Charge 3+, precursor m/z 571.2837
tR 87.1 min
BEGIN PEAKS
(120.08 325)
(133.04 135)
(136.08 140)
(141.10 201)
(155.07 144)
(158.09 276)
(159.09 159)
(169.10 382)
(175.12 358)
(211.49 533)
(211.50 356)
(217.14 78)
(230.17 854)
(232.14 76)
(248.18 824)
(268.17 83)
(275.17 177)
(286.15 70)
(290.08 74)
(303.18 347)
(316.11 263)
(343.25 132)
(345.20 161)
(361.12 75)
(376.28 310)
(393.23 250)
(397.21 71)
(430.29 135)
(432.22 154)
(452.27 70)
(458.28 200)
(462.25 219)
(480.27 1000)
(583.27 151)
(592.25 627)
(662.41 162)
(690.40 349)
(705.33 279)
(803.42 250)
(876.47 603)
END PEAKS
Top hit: (tmt)-YSPIADMLC(cam)EAGR - near certain, 99%
PTMs: a TMT 6/10/11-plex tag on the N-terminus and carbamidomethylation on C9; Formula: C70[13C]4H119N18[15N]O23S2; Calculated mass: 1710.8272 Da; Error: +1.2 ppm; Intensity explained: 56%; Cleavages seen: 10 of 12; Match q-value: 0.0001; Protein's organism: Mus musculus; Precursor neutral mass: 1710.829 Da; Residues whose order the peaks leave open: P3-I4, A5-D6
Assignments:
BEGIN PEAKS
(120.08 325) "none"
(133.04 135) "C(cam) immonium"
(136.08 140) "Y immonium"
(141.10 201) "none"
(155.07 144) "none"
(158.09 276) "y1-NH3"
(159.09 159) "none"
(169.10 382) "none"
(175.12 358) "y1"
(211.49 533) "none"
(211.50 356) "none"
(217.14 78) "none"
(230.17 854) "cleaved tag"
(232.14 76) "y2"
(248.18 824) "none"
(268.17 83) "none"
(275.17 177) "none"
(286.15 70) "y3-NH3"
(290.08 74) "internal-C(cam)E"
(303.18 347) "y3"
(316.11 263) "none"
(343.25 132) "none"
(345.20 161) "none"
(361.12 75) "internal-C(cam)EA"
(376.28 310) "none"
(393.23 250) "b1"
(397.21 71) "internal-PIAD"
(430.29 135) "none"
(432.22 154) "y4"
(452.27 70) "a2"
(458.28 200) "none"
(462.25 219) "b2-H2O"
(480.27 1000) "b2"
(583.27 151) "none"
(592.25 627) "y5"
(662.41 162) "a4"
(690.40 349) "b4"
(705.33 279) "y6"
(803.42 250) "none"
(876.47 603) "b6"
END PEAKS

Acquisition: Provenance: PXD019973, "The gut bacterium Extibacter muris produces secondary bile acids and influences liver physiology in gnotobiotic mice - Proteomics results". The origin of the sample is Mus musculus. The sample: material: liver. Digestion enzyme: trypsin. Note that the instrument was Q Exactive HF.